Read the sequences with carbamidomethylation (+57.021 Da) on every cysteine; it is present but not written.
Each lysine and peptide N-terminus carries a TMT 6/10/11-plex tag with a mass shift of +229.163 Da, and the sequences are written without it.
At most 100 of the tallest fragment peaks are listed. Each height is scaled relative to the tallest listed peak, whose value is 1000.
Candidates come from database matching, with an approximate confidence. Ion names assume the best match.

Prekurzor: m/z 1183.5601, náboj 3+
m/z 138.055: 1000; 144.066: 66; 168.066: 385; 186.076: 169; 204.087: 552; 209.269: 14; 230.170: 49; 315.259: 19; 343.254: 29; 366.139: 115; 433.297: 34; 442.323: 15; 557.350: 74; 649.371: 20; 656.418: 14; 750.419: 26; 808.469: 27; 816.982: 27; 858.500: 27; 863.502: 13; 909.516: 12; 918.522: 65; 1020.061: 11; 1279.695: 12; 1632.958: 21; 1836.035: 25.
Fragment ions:
- HexNAc fragment, 138.055
- HexNAc fragment, 144.066
- HexNAc-2H2O, 168.066
- HexNAc-H2O, 186.076
- HexNAc, 204.087
- cleaved tag, 230.170
- a1, 315.259
- b1, 343.254
- HexHexNAc, 366.139
- y2, 433.297
- b2, 442.323
- b3, 557.350
- y4, 649.371
- b4, 656.418
- y5, 750.419
- Y0²⁺, 816.982
- y6, 863.502
- Y1²⁺, 918.522
- Y2²⁺, 1020.061
- Y0, 1632.958
- Y1, 1836.035
Shortlist:
1. IVDVNLTSEGK with an N-glycan of about 1915 Da, composition not settled, taking the precursor as the M+1 isotope peak - fairly high
Neutral mass: 3547.658 Da

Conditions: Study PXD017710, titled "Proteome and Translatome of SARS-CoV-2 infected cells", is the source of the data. Species sampled: Homo sapiens. Conditions of this sample: run type: fraction series; material: cells; fraction: 4. The enzyme used for digestion was trypsin. Measured on Q Exactive HF (HCD).